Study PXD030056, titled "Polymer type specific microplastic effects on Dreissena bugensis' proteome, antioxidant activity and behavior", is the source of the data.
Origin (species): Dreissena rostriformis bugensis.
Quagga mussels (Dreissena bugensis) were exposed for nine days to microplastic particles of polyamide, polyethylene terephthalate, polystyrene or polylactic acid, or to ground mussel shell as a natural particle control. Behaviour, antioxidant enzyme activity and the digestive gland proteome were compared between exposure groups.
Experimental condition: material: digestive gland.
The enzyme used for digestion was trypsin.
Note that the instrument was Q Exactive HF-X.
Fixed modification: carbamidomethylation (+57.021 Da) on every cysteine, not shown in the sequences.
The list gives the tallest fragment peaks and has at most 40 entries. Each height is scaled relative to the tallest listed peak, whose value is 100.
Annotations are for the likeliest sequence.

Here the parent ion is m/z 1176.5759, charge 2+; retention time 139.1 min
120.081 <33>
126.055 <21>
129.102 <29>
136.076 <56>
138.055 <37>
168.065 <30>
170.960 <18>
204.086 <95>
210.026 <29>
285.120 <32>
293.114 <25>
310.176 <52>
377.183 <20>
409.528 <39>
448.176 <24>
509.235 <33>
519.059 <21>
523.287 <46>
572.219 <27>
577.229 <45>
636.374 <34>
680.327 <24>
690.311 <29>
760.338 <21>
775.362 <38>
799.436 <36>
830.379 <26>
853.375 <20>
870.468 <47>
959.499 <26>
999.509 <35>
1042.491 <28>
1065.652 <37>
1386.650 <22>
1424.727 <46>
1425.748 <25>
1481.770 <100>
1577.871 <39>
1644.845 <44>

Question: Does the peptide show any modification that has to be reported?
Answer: No, there is none to report.

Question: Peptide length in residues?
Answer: The peptide has 21 residues.

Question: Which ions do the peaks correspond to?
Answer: 129.102 (y1-H2O), 136.076 (immonium Y), 293.114 (b2), 310.176 (y2), 377.183 (internal-NVY), 523.287 (y4), 577.229 (b6-H2O), 636.374 (y5), 690.311 (b7-H2O), 799.436 (y6), 853.375 (b8-H2O), 870.468 (y7), 999.509 (y8), 1424.727 (y12), 1481.770 (y13), 1644.845 (y14)

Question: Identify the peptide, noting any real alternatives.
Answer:
#1 YEGGSTIYGPNTLEAYINVYK: 99%

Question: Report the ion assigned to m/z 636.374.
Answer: m/z 636.374 is identified as y5, representing the last 5 residues (INVYK), charge 1+.

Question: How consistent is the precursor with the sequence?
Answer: Referenced to the computed m/z of 1176.5733, the error is +2.2 ppm.